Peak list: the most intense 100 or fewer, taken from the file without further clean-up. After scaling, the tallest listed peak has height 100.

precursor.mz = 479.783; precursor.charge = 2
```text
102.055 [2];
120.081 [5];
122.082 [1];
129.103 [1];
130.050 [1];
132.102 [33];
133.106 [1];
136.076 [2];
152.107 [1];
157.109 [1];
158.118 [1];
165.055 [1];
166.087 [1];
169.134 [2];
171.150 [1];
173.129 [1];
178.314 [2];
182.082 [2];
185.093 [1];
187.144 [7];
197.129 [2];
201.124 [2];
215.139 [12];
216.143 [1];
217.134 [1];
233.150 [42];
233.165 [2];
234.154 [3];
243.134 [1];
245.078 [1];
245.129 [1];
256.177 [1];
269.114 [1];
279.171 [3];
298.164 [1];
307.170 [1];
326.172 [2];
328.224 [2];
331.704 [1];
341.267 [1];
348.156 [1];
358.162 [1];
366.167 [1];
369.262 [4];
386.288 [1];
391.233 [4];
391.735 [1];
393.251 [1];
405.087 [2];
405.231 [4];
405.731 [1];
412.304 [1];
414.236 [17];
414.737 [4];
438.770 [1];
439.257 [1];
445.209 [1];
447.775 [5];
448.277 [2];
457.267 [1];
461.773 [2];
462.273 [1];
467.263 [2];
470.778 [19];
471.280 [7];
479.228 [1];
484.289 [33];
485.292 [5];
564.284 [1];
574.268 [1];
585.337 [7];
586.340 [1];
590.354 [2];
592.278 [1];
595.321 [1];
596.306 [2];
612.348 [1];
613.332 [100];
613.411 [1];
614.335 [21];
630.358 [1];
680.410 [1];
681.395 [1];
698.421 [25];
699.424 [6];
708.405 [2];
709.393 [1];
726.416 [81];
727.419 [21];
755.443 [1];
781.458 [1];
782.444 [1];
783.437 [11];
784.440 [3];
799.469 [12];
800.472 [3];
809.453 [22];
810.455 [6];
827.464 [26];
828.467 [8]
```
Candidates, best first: {"RVLDEITL": 0.50, "RVLDELTL": 0.50}
Fragment ions for the first candidate:
102.055 imm. E
132.102 y1
133.106 y1 13C
215.139 y2-H2O
216.143 y2-H2O 13C
233.150 y2
234.154 y2 13C
243.134 EI internal
245.078 DE internal
256.177 b2
298.164 b5-H2O++
307.170 b5++
328.224 y3-H2O
341.267 a3
358.162 LDE internal
369.262 b3
405.231 b7-H2O++
405.731 b7-H2O++ 13C
414.236 b7++
414.737 b7++ 13C
457.267 y4-H2O
467.263 b4-NH3
470.778 p-H2O++
471.280 p-H2O++ 13C
484.289 b4
485.292 b4 13C
585.337 a5
586.340 a5 13C
595.321 b5-H2O
596.306 b5-NH3
613.332 b5
614.335 b5 13C
698.421 a6
699.424 a6 13C
708.405 b6-H2O
709.393 b6-NH3
726.416 b6
727.419 b6 13C
799.469 a7
800.472 a7 13C
809.453 b7-H2O
810.455 b7-H2O 13C
827.464 b7
828.467 b7 13C

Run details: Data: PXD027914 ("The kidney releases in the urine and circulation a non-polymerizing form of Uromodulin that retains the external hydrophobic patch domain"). Organism of origin: Homo sapiens. Experimental condition: method: Orbitrap Fusion Lumos, chymotrypsin digest, EThcD. Proteins were cut into peptides with chymotrypsin. Ion dissociation was performed by HCD.